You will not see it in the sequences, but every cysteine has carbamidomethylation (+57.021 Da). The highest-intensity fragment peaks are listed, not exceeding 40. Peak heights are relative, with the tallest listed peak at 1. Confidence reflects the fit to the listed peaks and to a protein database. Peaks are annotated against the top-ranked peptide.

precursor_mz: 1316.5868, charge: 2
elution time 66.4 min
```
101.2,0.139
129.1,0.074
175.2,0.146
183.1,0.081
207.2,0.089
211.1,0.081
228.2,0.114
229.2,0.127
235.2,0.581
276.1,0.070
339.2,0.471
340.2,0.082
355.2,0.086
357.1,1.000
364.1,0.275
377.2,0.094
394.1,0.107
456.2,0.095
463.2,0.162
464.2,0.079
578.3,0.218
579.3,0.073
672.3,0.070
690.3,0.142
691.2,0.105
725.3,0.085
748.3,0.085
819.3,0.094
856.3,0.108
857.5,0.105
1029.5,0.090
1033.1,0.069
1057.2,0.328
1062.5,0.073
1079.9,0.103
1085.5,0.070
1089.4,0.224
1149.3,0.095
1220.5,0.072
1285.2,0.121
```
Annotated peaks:
175.2,y1 +R
276.1,y2 +T
377.2,y3 +T
1062.5,y10
1149.3,y11 +S
1220.5,y12 +A
1089.4,y20(2+)
229.2,b2 +EV
357.1,b3 +Q
456.2,b4 +V
690.3,b6 +PH
819.3,b7 +E
1079.9,y20-18(2+)
211.1,b2-18
339.2,b3-18
672.3,b6-18
Proposed peptide: EVQVPHEVDFMTASSYGSGM[Oxidation]STTR (fairly confident, 90%) / EVQVPHEVDFM[Oxidation]TASSYGSGMSTTR (doubtful, 5%)
The site of the modification is ambiguous.
PTMs: oxidation on M20 | Elemental formula: C110H170N30O41S2 | Bonds covered: 11 of 23 | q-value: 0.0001 | Neutral mass: 2631.159 Da | Stretches of unproven order: E1-V2, P5-H6, V8-T12, S15-S21

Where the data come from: Source organism: Salmonella phage SPN3US. Sample conditions: material: cells; medium: M9CA medium with glucose. Enzyme used for proteolysis: trypsin. The mass spectrometer was Orbitrap Fusion Lumos. Expect fragment mass errors of up to 0.5 m/z.